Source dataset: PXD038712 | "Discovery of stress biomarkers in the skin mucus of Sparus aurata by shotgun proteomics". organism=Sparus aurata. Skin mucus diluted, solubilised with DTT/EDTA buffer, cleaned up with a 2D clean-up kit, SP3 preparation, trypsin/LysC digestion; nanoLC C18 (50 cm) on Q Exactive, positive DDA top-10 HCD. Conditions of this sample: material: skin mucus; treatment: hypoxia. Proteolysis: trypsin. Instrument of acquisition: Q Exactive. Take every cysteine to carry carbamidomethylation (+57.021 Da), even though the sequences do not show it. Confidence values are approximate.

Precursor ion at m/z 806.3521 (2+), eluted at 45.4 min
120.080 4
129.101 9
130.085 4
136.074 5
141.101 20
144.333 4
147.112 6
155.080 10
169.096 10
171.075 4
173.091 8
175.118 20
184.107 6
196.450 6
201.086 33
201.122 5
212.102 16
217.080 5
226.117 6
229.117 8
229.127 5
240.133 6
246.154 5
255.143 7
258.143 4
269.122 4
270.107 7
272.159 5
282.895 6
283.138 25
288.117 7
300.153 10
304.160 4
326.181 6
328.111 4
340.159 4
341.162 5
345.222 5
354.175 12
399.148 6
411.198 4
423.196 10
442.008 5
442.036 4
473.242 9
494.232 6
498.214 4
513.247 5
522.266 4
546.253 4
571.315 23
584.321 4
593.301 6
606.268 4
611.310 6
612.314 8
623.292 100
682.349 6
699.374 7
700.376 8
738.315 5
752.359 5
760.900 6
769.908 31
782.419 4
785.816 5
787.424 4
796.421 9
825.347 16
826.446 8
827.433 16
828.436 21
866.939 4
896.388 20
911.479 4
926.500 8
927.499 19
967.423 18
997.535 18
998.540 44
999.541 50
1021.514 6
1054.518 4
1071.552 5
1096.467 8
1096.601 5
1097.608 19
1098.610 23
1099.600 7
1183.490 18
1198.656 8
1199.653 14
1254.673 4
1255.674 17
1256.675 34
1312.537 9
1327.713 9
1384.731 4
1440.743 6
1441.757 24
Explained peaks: 175.12 -> y1 +R, 623.29 -> y5, 738.32 -> y6 +D, 825.35 -> y7 +S, 896.39 -> y8 +A, 967.42 -> y9 +A, 1096.47 -> y10 +E, 1183.49 -> y11 +S, 1312.54 -> y12 +E, 201.09 -> b2 +AE, 300.15 -> b3 +V, 606.27 -> y5-17, 498.21 -> b5-18, 173.09 -> a2, 272.16 -> a3, 270.11 -> DPG internal, 288.12 -> SEA internal, 136.07 -> imm(Y)
Sequences that fit:
1. AEVESEAASDPGMYR (confidence 0.99)
Modifications: none; Monoisotopic mass: 1610.6883 Da; Explained intensity: 27%; Bonds covered: 10 of 14; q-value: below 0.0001; Species: Sparus aurata; Precursor neutral mass: 1610.690 Da; Residues whose order the peaks leave open: A1-E2, P11-Y14